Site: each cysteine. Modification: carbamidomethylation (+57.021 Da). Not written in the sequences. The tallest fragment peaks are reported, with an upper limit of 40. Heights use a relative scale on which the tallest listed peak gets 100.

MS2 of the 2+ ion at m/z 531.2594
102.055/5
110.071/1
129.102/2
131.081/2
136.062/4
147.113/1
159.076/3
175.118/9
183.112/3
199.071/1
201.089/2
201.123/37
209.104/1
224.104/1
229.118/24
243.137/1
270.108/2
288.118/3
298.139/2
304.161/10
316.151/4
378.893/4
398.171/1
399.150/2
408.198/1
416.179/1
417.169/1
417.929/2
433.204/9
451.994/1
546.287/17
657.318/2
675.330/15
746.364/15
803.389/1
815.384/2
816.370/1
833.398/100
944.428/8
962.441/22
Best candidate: VESAEIEER
P(correct): 99%
Elemental formula: C43H72N12O19 | Error: +0.5 ppm | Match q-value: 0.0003 | Observed mass: 1060.504 Da
Fragment assignments: 833.40 y7; 201.12 a2; 229.12 b2; 962.44 y8; 546.29 y4; 675.33 y5; 746.36 y6; 304.16 y2; 433.20 y3; 175.12 y1; 944.43 y8-H2O; 102.06 immonium E; 316.15 b3; 159.08 int SA; 288.12 int ESA; 657.32 y5-H2O; 815.38 y7-H2O; 270.11 int ESA-H2O; 298.14 b3-H2O; 131.08 int SA-CO; 201.09 int AE; 816.37 y7-NH3; 408.20 y7-H2O^2; 416.18 y3-NH3

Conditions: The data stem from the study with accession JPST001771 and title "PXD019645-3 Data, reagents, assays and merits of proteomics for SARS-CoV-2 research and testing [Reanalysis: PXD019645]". The sample: material: cells. Proteins were proteolysed with trypsin. Instrument for these spectra: Orbitrap Fusion Lumos.